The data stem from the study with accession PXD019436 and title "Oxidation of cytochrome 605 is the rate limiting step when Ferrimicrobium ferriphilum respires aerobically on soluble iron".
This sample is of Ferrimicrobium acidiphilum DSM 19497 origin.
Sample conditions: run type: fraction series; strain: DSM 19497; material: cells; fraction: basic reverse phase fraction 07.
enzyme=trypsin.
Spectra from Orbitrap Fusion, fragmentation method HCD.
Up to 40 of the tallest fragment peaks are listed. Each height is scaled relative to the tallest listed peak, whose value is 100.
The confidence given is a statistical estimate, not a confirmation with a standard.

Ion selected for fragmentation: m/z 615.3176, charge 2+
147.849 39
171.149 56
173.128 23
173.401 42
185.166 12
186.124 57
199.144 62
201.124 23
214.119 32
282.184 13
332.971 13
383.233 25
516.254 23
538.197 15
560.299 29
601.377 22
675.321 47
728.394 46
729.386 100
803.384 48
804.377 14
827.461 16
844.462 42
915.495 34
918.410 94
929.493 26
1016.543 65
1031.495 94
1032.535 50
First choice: VVIDGAN[Deamidated]GAAWR 90%
Mods: deamidation on N7
Chemical formula: C54H84N16O17
Mass error: +0.5 ppm
Bond coverage: 5 of 11
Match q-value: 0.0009
Source protein: Phosphoglucosamine mutase (glmM, A0A0D8FWV7)
Residues: 168-179
Order not shown by the fragments: G5-A6, G8-R12
Labelled peaks:
171.149,a(2)
199.144,b(2)
516.254,y(10)++
560.299,y(5)
675.321,y(6)
803.384,y(8)
918.410,y(9)
1031.495,y(10)